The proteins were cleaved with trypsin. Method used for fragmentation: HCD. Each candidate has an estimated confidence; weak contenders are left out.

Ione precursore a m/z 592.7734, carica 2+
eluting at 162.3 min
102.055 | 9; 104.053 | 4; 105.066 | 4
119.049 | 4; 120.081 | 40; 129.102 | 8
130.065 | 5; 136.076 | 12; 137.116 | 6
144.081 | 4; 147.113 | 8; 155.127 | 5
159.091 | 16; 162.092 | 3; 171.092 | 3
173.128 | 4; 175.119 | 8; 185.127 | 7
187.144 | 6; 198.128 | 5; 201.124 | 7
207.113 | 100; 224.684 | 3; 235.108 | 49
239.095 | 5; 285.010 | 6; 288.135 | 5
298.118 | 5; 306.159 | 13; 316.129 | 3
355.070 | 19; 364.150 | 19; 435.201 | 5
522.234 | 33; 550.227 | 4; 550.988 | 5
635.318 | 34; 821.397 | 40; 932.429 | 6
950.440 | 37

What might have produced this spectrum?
{"SFEWLSQ(deam)MR": "99%"}

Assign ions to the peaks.
immonium E at 102.055, immonium M at 104.053, immonium F at 120.081, immonium W at 159.091, int LS-28 at 173.128, y1 at 175.119, int LS at 201.124, a2 at 207.113, b2 at 235.108, int EW-28 at 288.135, int EW-18 at 298.118, y2 at 306.159, int EW at 316.129, b3 at 364.150, y3 at 435.201, y4 at 522.234, b4 at 550.227, y5 at 635.318, y6 at 821.397, y7-18 at 932.429, y7 at 950.440